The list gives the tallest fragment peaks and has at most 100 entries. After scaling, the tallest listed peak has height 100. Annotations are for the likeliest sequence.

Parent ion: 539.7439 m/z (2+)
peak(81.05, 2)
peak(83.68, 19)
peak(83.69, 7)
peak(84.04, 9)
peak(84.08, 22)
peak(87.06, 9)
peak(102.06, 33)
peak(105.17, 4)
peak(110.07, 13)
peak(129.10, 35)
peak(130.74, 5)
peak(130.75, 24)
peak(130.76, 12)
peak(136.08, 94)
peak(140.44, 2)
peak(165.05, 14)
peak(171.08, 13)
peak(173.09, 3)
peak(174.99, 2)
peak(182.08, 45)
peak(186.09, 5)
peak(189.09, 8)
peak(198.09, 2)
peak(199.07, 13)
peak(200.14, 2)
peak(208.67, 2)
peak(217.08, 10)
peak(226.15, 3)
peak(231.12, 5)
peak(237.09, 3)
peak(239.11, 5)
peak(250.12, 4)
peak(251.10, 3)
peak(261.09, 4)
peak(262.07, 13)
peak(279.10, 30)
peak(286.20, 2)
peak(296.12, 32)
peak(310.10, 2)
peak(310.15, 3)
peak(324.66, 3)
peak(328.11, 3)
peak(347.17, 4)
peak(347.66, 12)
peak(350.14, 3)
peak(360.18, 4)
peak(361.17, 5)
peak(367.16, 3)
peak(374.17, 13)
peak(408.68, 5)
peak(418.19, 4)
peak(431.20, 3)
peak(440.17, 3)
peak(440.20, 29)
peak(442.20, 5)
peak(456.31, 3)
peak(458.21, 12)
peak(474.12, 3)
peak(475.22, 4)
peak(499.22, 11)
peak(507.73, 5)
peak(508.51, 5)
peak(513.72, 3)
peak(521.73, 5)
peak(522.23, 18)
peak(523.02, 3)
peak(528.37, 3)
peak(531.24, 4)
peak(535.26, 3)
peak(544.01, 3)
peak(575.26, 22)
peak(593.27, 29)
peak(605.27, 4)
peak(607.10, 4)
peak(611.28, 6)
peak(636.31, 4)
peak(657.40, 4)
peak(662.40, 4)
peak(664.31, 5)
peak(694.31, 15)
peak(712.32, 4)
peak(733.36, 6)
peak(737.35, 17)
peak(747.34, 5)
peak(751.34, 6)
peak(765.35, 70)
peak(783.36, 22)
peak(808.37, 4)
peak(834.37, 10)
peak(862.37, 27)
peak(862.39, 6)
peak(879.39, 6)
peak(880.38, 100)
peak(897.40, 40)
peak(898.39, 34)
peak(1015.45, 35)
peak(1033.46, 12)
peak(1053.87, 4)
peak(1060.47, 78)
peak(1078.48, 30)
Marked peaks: y1 +Y 182.08, y2 +N 296.12, y3 +A 367.16, y5 +HT 605.27, y6 +K 733.36, y8²⁺ +SE 475.22, b2 +ES 217.08, b5 +EKH 611.28, b6 +T 712.32, b7 +A 783.36, b8 +N 897.40, y2-NH3 279.10, y3-NH3 350.14, b2-H2O 199.07, b3-H2O 328.11, b5-H2O 593.27, b6-H2O 694.31, b6-H2O²⁺ 347.66, b7-H2O 765.35, b8-H2O 879.39, b8-NH3 880.38, b8-H2O²⁺ 440.20, a1 102.06, a2 189.09, parent 1078.48, internal-TA 173.09, internal-AN 186.09, internal-HT 239.11, internal-HTA 310.15, Imm-E-H2O 84.04, Imm-K-NH3 84.08, Imm-N 87.06, Imm-H 110.07, Imm-Y 136.08
Candidate: ESEKHTANY (confidence 99%)
Modified residues: none
Mass error: +0.5 ppm
Backbone bonds with an ion: 8 of 8
Protein: Protein SCAF11 (SCAF11, Q99590)
Precursor neutral mass: 1077.473 Da
Order not shown by the fragments: none

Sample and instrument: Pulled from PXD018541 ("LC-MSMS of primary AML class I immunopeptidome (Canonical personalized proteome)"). Derived from Homo sapiens. Conditions of this sample: material: leukemic blasts; clinical group: acute myeloid leukemia; extract: MHC class I peptides. Enzyme field: none; sample not digested. Source instrument: Q Exactive HF.